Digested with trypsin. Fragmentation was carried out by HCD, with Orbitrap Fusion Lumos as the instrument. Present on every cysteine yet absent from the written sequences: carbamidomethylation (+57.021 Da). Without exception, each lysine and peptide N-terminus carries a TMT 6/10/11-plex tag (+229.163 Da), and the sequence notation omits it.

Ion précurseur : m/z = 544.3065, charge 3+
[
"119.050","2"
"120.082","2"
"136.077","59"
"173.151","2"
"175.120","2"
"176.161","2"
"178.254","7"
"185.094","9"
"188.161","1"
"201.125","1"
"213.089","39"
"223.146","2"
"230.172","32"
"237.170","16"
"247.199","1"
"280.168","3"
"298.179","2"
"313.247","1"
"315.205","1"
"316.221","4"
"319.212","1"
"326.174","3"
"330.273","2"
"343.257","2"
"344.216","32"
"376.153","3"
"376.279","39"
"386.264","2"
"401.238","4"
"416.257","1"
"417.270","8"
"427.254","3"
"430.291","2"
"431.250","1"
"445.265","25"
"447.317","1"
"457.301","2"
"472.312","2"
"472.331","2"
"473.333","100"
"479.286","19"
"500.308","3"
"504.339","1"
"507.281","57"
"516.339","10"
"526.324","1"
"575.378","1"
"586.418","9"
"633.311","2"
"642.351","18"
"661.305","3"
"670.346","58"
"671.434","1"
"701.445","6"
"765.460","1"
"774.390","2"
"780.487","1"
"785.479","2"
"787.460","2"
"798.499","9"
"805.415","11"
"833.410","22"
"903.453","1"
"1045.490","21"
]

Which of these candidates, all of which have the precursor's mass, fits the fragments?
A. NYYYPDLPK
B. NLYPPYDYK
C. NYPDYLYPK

A, which is NYYYPDLPK.

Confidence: 99%
Peak identities:
ion	m/z
y1	376.279
y2	473.333
y2^2	237.170
y3	586.418
y4	701.445
y5	798.499
b1	344.216
b2	507.281
b3	670.346
b4	833.410
b6	1045.490
y5-H2O	780.487
a1	316.221
a2	479.286
a3	642.351
a4	805.415
internal-PD-CO	185.094
internal-PD	213.089
internal-PDL	326.174
internal-YPD	376.153
Y immonium	136.077
cleaved tag	230.172